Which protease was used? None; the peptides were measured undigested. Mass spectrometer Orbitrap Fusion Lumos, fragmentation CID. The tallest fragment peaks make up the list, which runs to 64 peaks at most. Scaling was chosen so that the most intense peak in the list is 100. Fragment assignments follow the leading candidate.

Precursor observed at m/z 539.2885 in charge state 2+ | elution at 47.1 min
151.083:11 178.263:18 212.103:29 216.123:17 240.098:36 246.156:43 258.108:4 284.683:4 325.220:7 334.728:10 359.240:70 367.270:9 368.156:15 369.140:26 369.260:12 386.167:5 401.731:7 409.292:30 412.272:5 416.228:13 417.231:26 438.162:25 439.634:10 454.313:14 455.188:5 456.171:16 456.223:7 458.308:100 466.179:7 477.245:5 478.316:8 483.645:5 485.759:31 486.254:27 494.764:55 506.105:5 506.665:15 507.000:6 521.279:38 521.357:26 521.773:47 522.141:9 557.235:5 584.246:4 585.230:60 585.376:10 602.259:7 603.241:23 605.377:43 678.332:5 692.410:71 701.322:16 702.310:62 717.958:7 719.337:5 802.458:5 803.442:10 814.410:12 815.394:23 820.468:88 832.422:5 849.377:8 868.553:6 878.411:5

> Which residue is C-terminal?
Alanine (A).

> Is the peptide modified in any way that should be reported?
None.

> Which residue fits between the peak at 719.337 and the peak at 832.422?
The gap equals 113.085 and corresponds to leucine or isoleucine (L/I), which has a residue mass of 113.084.

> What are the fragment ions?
{"y2 +RA": 246.156, "y3 +I": 359.240, "y4 +V": 458.308, "y5 +F": 605.377, "y6 +S": 692.410, "y7 +Q": 820.468, "b2 +QE": 258.108, "b3 +Q": 386.167, "b6 +SFV": 719.337, "b7 +I": 832.422, "b8^2+ +R": 494.764, "y7-H2O": 802.458, "y7-NH3": 803.442, "y7-H2O^2+": 401.731, "b2-H2O": 240.098, "b3-H2O": 368.156, "b3-NH3": 369.140, "b4-H2O": 455.188, "b4-NH3": 456.171, "b5-H2O": 602.259, "b5-NH3": 603.241, "b6-H2O": 701.322, "b6-NH3": 702.310, "b7-H2O": 814.410, "b7-NH3": 815.394, "b8-H2O^2+": 485.759, "b8-NH3^2+": 486.254, "int VIR": 369.260}

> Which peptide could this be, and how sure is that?
QEQSFVIRA (confident)

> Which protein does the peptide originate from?
Integrin beta-2 (ITGB2, P05107), residues 422 to 430.

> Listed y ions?
y2, y3, y4, y5, y6 and y7.

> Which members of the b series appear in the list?
b2, b3, b6, b7 and b8.